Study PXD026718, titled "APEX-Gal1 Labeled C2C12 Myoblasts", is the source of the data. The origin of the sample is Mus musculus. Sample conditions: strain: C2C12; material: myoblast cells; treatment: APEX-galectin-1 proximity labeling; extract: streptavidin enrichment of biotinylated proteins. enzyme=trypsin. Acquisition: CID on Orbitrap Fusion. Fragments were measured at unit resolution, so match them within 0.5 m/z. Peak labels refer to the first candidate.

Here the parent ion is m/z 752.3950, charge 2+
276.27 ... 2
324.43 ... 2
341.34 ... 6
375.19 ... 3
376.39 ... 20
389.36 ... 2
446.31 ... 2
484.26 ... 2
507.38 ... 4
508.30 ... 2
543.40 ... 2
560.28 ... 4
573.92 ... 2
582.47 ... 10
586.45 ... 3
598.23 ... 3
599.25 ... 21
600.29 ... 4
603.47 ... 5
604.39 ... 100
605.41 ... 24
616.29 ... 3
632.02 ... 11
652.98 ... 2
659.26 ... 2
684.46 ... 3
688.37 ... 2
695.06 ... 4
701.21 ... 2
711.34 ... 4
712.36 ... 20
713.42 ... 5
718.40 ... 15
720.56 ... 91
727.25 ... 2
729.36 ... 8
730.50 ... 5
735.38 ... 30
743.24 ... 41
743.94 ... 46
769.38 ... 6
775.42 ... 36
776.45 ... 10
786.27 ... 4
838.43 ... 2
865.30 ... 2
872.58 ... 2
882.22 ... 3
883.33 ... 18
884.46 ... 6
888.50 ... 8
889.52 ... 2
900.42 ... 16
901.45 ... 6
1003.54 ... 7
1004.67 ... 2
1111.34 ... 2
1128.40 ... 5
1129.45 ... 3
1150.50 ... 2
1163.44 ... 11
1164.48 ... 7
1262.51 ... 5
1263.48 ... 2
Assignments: 376.39 (y1 +K(tmt)), 507.38 (y2 +M), 604.39 (y3 +P), 718.40 (y4 +N), 775.42 (y5 +G), 888.50 (y6 +L), 1003.54 (y7 +D), 1163.44 (y8 +C(cam)), 582.47 (y8^2), 632.02 (y9^2 +V), 341.34 (b3 +QLV), 616.29 (b5 +C(cam)D), 729.36 (b6 +L), 786.27 (b7 +G), 900.42 (b8 +N), 1128.40 (b10 +PM), 586.45 (y3-H2O), 484.26 (b4-NH3), 598.23 (b5-H2O), 599.25 (b5-NH3), 711.34 (b6-H2O), 712.36 (b6-NH3), 769.38 (b7-NH3), 883.33 (b8-NH3), 743.24 (p-H2O^2), 600.29 (b5-NH3 13C), 605.41 (y3 13C), 713.42 (b6-NH3 13C), 776.45 (y5 13C), 884.46 (b8-NH3 13C), 889.52 (y6 13C), 901.45 (b8 13C), 1004.67 (y7 13C), 1129.45 (b10 13C), 1164.48 (y8 13C)
Call: QLVC(cam)DLGNPMK(tmt) - 99%
Calculated mass: 1502.7788 Da; Mass error: -2.2 ppm; Cleavages seen: 9 of 10; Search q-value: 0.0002; Protein: Integrin alpha-5 (Itga5, P11688); Location: 731-741; Organism: Mus musculus; Measured neutral mass: 1502.775 Da